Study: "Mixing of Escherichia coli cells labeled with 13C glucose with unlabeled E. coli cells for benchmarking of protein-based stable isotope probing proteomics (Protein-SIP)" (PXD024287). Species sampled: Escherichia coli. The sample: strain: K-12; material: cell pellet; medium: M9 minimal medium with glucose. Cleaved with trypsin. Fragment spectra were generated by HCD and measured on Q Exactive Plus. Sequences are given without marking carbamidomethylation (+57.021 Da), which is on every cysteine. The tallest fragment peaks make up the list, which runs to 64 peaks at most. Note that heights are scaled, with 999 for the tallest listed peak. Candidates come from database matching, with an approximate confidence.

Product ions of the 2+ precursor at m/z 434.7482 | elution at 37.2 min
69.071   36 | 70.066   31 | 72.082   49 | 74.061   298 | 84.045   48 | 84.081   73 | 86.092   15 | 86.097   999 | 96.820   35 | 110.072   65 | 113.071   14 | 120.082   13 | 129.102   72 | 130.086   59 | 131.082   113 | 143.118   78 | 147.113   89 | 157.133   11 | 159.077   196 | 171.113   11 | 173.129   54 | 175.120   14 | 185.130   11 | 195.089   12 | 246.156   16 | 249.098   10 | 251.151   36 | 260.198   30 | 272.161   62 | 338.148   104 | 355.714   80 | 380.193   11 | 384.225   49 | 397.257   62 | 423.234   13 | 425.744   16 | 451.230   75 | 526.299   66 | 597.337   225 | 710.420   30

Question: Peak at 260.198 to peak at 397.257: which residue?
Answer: Between the peaks lies a gap of 137.059, matching histidine (H), for which the residue mass is 137.059.

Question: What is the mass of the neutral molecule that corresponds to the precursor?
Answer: The expression (m/z − 1.00728) × 2 evaluates to 867.482 Da.

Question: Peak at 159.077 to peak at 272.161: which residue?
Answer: The gap amounts to 113.084; the matching residue is leucine or isoleucine (L/I) at residue mass 113.084.

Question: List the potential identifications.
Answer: TGIAEHIK, 99%

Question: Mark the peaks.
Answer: a1+ at 74.06; E-H2O immonium at 84.05; K-NH3 immonium at 84.08; L/I immonium at 86.10; H immonium at 110.07; y1-H2O+ at 129.10; y1-NH3+ at 130.09; a2+ at 131.08; GI-CO internal at 143.12; y1+ at 147.11; IA-CO internal at 157.13; b2+ at 159.08; GI internal at 171.11; IA internal at 185.13; HI internal at 251.15; y2+ at 260.20; b3+ at 272.16; AEH internal at 338.15; y6++ at 355.71; EHI internal at 380.19; y7++ at 384.23; y3+ at 397.26; prec-H2O++ at 425.74; IAEH internal at 451.23; y4+ at 526.30; y5+ at 597.34; y6+ at 710.42

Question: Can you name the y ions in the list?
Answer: y1, y2, y3, y4, y5, y6 and y7.

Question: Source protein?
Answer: 5-methyltetrahydropteroyltriglutamate--homocysteine methyltransferase (metE, P25665), residues 459 to 466.